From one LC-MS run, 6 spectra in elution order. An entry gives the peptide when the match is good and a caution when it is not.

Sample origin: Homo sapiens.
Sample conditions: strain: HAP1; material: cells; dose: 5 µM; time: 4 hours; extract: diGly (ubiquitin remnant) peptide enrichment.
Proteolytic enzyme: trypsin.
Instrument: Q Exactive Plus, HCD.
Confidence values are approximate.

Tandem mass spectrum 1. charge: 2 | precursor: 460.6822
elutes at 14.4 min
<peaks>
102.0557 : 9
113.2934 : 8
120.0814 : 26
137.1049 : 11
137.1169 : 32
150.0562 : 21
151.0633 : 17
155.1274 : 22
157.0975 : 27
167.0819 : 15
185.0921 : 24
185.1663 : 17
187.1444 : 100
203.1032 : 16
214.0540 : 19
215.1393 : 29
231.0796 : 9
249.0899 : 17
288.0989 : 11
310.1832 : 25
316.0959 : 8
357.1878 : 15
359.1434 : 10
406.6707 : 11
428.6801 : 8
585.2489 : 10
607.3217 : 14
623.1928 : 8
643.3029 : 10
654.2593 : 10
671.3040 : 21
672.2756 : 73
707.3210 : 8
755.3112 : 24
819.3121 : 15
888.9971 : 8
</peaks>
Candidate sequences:
1. TM[+15.9949]SC[+125.0477]SDK[+8.0142]: 0.90
Peak labels:
y1-18: 137.1169
y1: 155.1274
b2-64: 185.0921
b2-18: 231.0796
b2: 249.0899
y3: 357.1878
y4: 585.2489
y5-18: 654.2593
y5: 672.2756
y6-64: 755.3112
y6: 819.3121

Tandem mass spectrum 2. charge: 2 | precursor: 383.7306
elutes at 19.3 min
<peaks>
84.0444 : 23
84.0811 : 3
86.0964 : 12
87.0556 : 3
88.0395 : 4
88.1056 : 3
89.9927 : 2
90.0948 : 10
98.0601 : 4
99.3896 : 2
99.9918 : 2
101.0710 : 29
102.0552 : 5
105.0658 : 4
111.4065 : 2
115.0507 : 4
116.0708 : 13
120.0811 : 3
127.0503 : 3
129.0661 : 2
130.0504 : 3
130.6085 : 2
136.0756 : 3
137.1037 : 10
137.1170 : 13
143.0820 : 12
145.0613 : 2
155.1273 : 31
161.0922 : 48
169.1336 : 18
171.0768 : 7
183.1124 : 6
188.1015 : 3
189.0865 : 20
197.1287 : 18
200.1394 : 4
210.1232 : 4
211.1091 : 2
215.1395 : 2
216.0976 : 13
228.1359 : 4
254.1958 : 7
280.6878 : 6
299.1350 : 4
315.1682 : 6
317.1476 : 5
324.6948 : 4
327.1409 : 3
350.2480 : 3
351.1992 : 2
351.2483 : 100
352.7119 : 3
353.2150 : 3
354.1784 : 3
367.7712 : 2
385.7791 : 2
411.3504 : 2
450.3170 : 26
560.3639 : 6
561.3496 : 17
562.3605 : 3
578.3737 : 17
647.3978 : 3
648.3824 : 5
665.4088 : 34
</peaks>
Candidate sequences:
1. TSQVPVK(+8): 0.99
Peak labels:
immonium Q-17: 84.0444
immonium Q: 101.0710
y1-18: 137.1170
y1: 155.1273
a2: 161.0922
internal VP-28: 169.1336
b2-18: 171.0768
internal SQ-28: 188.1015
b2: 189.0865
internal VP: 197.1287
internal QV-28: 200.1394
internal SQ: 216.0976
internal QV: 228.1359
y2: 254.1958
b3-18: 299.1350
internal SQV: 315.1682
b3: 317.1476
y6-17(2+): 324.6948
y3: 351.2483
y4: 450.3170
y5-17: 561.3496
y5: 578.3737
y6-18: 647.3978
y6-17: 648.3824
y6: 665.4088

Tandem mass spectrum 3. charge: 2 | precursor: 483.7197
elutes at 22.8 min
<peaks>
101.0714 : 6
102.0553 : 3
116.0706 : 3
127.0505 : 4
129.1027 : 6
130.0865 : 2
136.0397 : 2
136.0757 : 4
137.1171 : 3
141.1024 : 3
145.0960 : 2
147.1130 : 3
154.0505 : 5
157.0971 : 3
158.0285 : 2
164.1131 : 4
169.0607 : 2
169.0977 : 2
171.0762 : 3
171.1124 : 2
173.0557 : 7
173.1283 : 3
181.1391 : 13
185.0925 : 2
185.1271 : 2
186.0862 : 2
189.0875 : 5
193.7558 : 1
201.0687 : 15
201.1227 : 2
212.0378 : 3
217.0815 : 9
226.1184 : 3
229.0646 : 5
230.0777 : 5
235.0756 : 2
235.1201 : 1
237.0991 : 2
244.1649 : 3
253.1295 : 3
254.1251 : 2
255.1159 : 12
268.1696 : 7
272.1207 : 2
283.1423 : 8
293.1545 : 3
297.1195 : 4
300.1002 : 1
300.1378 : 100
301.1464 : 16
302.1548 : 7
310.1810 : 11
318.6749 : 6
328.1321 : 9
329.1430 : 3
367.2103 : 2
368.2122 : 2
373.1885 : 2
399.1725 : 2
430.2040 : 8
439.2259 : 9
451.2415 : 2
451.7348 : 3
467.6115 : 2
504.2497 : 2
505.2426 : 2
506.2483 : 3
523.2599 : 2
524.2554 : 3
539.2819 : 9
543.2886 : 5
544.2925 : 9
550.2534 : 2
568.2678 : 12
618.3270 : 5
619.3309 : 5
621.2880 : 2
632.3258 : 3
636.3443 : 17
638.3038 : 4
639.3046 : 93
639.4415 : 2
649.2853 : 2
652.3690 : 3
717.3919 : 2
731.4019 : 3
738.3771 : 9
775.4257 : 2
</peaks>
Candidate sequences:
1. C[+125.0477]VAEEER[+6.0201]: 0.90
Peak labels:
immonium E: 102.0553
y1-17: 164.1131
internal VA: 171.1124
y1: 181.1391
a1: 201.0687
y2-17: 293.1545
a2: 300.1378
y2: 310.1810
b2: 328.1321
b3: 399.1725
y3: 439.2259
y4-18: 550.2534
y4: 568.2678
y5-18: 621.2880
y5: 639.3046
y6: 738.3771

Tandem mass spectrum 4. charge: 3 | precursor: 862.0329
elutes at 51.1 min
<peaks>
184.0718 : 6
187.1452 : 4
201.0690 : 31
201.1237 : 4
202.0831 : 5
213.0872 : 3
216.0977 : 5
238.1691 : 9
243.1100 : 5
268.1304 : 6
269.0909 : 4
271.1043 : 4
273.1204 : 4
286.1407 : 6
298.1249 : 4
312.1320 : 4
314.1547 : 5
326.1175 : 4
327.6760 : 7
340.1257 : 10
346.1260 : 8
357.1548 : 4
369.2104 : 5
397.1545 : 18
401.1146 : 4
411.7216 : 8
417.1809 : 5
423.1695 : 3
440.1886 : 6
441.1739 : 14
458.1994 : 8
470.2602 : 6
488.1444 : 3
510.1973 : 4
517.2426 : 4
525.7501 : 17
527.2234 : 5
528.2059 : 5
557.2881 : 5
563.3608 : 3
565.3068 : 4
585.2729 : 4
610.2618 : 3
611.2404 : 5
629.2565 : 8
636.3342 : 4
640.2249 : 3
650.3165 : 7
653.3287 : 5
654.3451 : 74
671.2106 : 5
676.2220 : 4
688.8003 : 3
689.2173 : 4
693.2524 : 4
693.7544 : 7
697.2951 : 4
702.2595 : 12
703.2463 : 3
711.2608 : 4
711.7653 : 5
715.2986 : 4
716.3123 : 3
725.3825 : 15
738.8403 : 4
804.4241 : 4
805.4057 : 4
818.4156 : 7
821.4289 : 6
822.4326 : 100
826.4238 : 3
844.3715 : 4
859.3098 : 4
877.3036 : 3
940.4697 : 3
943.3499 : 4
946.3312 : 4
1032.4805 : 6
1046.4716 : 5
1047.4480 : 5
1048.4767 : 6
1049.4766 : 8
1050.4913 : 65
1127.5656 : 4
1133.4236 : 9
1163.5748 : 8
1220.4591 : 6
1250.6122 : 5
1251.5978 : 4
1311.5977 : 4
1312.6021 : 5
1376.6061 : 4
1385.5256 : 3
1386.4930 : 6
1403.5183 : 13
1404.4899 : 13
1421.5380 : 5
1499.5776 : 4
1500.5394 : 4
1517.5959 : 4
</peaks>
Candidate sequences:
1. GGAGNTSTSC[+125.0477]GDSNSIC[+125.0477]PAPSTMSK[+4.0251]: 0.90
Peak labels:
internal SN-18: 184.0718
internal SI: 201.1237
internal SN: 202.0831
internal NT: 216.0977
y2: 238.1691
b4: 243.1100
internal PST-18: 268.1304
internal GNT: 273.1204
internal PST: 286.1407
internal C[+125.0477]P-28: 298.1249
internal C[+125.0477]P: 326.1175
y6(2+): 327.6760
b5-17: 340.1257
b5: 357.1548
y3: 369.2104
internal C[+125.0477]PA: 397.1545
internal C[+125.0477]GD: 401.1146
y8(2+): 411.7216
internal PSTM: 417.1809
b6-18: 440.1886
b6-17: 441.1739
b6: 458.1994
y4: 470.2602
internal SC[+125.0477]GD: 488.1444
y9-17(2+): 517.2426
y9(2+): 525.7501
b7-18: 527.2234
b7-17: 528.2059
y5: 557.2881
internal PAPSTM: 585.2729
b8-17: 629.2565
y6-18: 636.3342
y6: 654.3451
b9-18: 715.2986
y7: 725.3825
y8-18: 804.4241
y8-17: 805.4057
y8: 822.4326
b10-18: 943.3499
y9-18: 1032.4805
y9: 1050.4913
b12: 1133.4236
y10: 1163.5748
b13: 1220.4591
y11: 1250.6122
b15-18: 1403.5183
b15-17: 1404.4899
b15: 1421.5380
b16-17: 1517.5959

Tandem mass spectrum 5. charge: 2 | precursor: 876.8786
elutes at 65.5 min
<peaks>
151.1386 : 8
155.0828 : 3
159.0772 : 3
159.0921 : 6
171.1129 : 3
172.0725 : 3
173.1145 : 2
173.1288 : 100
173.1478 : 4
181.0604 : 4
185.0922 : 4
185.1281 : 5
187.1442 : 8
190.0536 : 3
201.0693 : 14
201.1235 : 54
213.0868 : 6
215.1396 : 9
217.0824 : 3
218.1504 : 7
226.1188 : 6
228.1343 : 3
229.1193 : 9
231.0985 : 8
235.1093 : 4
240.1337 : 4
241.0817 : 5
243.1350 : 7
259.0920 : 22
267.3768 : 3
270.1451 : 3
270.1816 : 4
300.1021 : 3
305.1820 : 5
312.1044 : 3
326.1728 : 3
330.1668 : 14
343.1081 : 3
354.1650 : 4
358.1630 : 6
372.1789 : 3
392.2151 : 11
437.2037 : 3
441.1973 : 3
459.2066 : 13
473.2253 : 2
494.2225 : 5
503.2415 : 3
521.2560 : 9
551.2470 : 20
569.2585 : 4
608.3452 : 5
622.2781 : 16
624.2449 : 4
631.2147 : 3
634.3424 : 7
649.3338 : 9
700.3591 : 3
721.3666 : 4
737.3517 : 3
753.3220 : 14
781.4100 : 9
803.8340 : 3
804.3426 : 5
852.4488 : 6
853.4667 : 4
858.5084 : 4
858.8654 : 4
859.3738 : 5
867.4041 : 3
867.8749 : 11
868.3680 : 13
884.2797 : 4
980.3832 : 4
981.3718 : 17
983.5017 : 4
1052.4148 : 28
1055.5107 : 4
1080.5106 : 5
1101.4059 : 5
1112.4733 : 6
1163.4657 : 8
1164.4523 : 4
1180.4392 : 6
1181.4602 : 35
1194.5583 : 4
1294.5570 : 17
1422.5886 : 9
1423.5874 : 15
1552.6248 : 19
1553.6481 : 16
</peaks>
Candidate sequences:
1. TVEEIEAC[+125.0477]MAGC[+125.0477]DK[+4.0251]: 0.90
Peak labels:
y1: 151.1386
a2: 173.1288
b2: 201.1235
internal EI-28: 215.1396
internal VE: 229.1193
internal EE-28: 231.0985
internal EE-18: 241.0817
internal EI: 243.1350
internal EE: 259.0920
internal AC[+125.0477]: 300.1021
b3: 330.1668
internal EEI-18: 354.1650
internal VEE: 358.1630
internal EEI: 372.1789
b4-18: 441.1973
b4: 459.2066
y3: 494.2225
y4: 551.2470
y5: 622.2781
y6: 753.3220
precursor-18(2+): 867.8749
precursor-17(2+): 868.3680
y7: 981.3718
y8: 1052.4148
y9: 1181.4602
y10: 1294.5570
y11: 1423.5874
y12: 1552.6248

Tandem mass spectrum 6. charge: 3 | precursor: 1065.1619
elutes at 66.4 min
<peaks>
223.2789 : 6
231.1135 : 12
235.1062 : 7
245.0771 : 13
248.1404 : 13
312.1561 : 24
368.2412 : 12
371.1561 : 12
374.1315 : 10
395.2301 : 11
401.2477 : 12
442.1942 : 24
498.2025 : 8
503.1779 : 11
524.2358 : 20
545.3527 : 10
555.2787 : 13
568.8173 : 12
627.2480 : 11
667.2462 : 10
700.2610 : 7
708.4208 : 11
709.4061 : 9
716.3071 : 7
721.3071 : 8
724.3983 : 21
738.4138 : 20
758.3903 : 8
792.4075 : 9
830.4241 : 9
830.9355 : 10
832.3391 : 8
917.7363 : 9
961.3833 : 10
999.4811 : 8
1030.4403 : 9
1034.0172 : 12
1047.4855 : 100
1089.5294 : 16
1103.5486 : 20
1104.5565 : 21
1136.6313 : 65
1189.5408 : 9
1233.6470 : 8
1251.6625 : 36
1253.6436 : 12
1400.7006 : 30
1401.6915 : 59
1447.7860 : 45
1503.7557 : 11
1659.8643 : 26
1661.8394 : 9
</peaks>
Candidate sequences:
1. QFDEESLESFSSM(ox)PDPVDPTTVTK(gg)TFK via the M+1 peak: 0.55
Peak labels:
a2: 248.1404
internal DPV: 312.1561
b3-17: 374.1315
y3: 395.2301
b4-17: 503.1779
internal PDPVD: 524.2358
y9(2+): 568.8173
y12(2+): 724.3983
y5: 738.4138
y14(2+): 830.4241
b7-17: 832.3391
b8-17: 961.3833
y9: 1136.6313
y10-18: 1233.6470
y10: 1251.6625
y12: 1447.7860
y14: 1659.8643